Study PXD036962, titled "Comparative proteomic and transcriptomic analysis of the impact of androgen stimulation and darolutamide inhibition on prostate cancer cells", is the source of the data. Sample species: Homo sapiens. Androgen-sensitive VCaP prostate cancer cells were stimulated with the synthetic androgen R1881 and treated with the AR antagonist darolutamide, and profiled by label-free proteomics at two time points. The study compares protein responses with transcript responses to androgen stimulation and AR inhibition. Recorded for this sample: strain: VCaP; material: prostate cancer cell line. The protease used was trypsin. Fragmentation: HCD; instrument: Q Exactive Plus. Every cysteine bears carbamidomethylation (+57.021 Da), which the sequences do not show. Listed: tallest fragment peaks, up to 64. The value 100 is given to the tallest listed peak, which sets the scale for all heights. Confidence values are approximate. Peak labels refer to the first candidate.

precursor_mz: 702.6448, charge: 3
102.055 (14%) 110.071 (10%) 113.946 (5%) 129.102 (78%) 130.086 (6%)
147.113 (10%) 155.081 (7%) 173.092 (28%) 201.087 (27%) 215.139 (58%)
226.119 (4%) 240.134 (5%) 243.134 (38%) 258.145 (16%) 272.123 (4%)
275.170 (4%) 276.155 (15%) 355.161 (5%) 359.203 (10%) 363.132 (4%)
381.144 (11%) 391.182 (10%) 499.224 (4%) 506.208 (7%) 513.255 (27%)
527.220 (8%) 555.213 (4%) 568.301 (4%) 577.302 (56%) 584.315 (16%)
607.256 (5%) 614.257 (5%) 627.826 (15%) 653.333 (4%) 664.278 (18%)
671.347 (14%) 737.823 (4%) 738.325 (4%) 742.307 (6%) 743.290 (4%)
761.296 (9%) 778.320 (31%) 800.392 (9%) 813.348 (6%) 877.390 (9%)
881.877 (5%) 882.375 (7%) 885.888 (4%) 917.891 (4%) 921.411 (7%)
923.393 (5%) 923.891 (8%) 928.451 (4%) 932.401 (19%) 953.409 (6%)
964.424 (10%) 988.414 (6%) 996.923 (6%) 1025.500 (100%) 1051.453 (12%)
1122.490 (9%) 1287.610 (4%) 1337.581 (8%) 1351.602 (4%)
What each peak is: y1 at 147.113, y2 at 276.155, y3 at 391.182, y4 at 506.208, y5 at 607.256, y6 at 664.278, y7 at 778.320, y8 at 877.390, y9 at 964.424, y10 at 1051.453, y11 at 1122.490, y13 at 1337.581, y14(2+) at 737.823, y17(2+) at 881.877, y18(2+) at 932.401, y19(2+) at 996.923, b2 at 243.134, y1-H2O at 129.102, y1-NH3 at 130.086, y2-H2O at 258.145, y7-NH3 at 761.296, y18-H2O(2+) at 923.393, y18-NH3(2+) at 923.891, y19-NH3(2+) at 988.414, a2 at 215.139, Imm-E at 102.055, Imm-H at 110.071, y14(2+) isotope at 738.325, y17(2+) isotope at 882.375
Putative peptide: IETSSNHSQASSVNGTDDEK
How sure: 0.99
Modifications: none | Molecular formula: C82H132N26O39 | Monoisotopic mass: 2104.9145 Da | Error: -0.9 ppm | Matched intensity: 51% | Backbone bonds with an ion: 16 of 19 | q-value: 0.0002 | Source protein: Isoform 2 of Homer protein homolog 2 (HOMER2, Q9NSB8-2) | Taxon: Homo sapiens | Precursor neutral mass: 2104.913 Da